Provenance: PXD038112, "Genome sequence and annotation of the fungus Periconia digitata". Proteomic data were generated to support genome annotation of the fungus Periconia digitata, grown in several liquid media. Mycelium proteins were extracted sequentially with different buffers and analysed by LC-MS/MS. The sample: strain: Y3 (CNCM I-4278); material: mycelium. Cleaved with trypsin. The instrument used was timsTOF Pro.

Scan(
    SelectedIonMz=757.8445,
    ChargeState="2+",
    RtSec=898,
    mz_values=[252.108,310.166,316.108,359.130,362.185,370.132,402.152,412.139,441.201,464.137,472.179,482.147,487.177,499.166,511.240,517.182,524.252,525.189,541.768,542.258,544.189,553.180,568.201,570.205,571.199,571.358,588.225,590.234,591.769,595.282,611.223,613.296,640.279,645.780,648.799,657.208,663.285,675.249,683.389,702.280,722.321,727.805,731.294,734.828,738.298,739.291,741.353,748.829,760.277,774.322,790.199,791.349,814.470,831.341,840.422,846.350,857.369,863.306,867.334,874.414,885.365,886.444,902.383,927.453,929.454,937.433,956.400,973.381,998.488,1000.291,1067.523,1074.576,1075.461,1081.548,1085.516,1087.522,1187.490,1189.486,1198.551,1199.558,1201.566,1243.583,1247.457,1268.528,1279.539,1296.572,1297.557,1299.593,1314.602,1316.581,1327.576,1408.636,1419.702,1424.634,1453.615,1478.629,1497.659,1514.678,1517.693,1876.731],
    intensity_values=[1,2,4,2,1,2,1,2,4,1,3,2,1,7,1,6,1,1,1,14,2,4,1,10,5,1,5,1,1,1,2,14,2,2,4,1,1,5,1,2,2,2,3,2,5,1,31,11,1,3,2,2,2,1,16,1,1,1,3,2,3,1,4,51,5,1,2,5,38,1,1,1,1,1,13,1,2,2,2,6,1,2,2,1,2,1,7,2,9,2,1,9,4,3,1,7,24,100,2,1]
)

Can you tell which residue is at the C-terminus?
K = lysine.

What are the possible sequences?
AEDNSASVQATMYK
Certainty: 0.99
Next best: none

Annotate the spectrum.
316.11 b(3) | 412.14 b(4)-H2O | 499.17 b(5)-H2O | 517.18 b(5) | 524.25 y(4)-H2O | 542.26 y(4) | 570.21 b(6)-H2O | 571.20 b(6)-NH3 | 588.23 b(6) | 591.77 y(11)-NH3^2 | 595.28 y(5)-H2O | 613.30 y(5) | 648.80 y(12)-H2O^2 | 675.25 b(7) | 722.32 y(13)^2 | 741.35 y(6) | 748.83 precursor-H2O^2 | 774.32 b(8) | 840.42 y(7) | 885.37 b(9)-NH3 | 902.38 b(9) | 927.45 y(8) | 956.40 b(10)-NH3 | 998.49 y(9) | 1067.52 y(10)-H2O | 1085.52 y(10) | 1187.49 b(12)-H2O | 1199.56 y(11) | 1296.57 y(12)-H2O | 1297.56 y(12)-NH3 | 1314.60 y(12)

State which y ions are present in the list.
y4, y5, y6, y7, y8, y9, y10, y11, y12 and y13.

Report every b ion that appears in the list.
b3, b5, b6, b7, b8 and b9.

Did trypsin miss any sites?
Count: 0.